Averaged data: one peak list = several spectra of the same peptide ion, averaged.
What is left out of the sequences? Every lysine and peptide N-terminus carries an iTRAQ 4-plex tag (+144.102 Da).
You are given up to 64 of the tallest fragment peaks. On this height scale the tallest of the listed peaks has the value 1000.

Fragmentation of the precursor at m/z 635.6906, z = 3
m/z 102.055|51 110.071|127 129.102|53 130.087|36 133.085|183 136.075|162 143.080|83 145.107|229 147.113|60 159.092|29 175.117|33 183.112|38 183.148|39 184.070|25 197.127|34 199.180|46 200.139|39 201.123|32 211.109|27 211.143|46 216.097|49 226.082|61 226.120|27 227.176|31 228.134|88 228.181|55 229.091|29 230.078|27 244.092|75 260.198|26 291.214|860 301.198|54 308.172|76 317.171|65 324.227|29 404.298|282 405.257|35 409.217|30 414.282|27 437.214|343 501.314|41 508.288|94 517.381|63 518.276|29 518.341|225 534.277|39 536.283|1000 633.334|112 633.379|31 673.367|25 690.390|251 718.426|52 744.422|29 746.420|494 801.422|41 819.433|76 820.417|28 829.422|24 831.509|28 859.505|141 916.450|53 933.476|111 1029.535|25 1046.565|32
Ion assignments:
ion	m/z
b3	536.283
y1	291.214
b5	746.420
b2	437.214
y2	404.298
y5	690.390
whole tag	145.107
y3	518.341
immonium Y	136.075
b6	859.505
b4	633.334
y7	933.476
a3	508.288
int(LN)	228.134
b1	308.172
y6	819.433
int(NE)	244.092
int(NE-18)	226.082
y7-17	916.450
a5	718.426
immonium E	102.055
int(NE-28)	216.097
int(LL-28)	199.180
int(PL)	211.143
y3-17	501.314
y6-18	801.422
int(LN-28)	200.139
int(PL-28)	183.148
int(VP)	197.127
y8	1046.565
int(LL)	227.176
a2	409.217
b3-18	518.276
int(PLL)	324.227
a6	831.509
int(DN)	230.078
y8-17	1029.535
y5-17	673.367
First choice: YEVPLLLNEGDNIK (prob. 99%)
Residues the ladder does not order: G10-D11

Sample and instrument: The sample was taken from Plasmodium falciparum. The spectra were recorded with HCD fragmentation.